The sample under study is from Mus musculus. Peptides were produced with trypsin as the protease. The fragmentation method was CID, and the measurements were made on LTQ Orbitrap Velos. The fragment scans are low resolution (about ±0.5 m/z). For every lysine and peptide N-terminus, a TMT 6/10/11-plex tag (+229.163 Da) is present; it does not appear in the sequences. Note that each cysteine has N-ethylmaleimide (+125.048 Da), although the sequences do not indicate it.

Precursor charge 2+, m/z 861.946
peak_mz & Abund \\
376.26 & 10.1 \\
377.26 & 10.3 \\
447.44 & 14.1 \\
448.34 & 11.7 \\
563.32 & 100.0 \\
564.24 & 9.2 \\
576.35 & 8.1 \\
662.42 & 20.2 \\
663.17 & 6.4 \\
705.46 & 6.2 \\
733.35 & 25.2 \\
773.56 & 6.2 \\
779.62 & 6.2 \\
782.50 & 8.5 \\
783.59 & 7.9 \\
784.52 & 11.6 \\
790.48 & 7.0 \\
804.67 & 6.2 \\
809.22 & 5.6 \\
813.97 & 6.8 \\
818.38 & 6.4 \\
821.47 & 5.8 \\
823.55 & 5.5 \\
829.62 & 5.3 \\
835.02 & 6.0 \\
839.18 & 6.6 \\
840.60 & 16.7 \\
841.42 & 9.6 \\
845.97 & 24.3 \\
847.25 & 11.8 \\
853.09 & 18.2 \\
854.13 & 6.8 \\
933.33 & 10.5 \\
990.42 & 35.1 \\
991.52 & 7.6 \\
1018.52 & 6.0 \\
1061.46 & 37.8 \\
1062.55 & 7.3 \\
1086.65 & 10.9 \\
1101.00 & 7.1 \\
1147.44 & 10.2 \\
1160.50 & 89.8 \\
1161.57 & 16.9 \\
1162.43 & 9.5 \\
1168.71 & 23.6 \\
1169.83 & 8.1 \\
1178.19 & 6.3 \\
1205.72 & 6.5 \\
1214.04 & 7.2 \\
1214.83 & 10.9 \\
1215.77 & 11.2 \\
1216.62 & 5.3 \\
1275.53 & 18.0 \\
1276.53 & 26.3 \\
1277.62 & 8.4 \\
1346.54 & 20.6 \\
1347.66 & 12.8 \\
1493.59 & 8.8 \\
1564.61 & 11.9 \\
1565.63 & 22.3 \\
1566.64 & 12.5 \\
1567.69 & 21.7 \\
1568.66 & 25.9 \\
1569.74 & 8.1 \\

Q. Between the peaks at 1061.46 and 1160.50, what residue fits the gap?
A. The gap comes to 99.04. The residue that fits is valine (V), residue mass 99.07.

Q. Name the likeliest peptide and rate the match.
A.
- FADVAGCEEAK (confident)

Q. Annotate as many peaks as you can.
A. 563.32 [b3] | 1160.50 [y8] | 1061.46 [y7] | 990.42 [y6] | 1276.53 [b9] | 733.35 [b5] | 1346.54 [y10] | 662.42 [b4] | 853.09 [precursor-H2O^2] | 1275.53 [y9] | 1161.57 [y8 13C] | 447.44 [y2] | 933.33 [y5] | 377.26 [b1] | 1147.44 [b8] | 376.26 [y1] | 564.24 [b3 13C] | 1277.62 [b9 13C] | 576.35 [y3] | 991.52 [y6 13C] | 1062.55 [y7 13C] | 790.48 [b6] | 1018.52 [b7]

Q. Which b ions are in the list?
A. b1, b3, b4, b5, b6, b7, b8 and b9.

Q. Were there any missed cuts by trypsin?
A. Count: 0.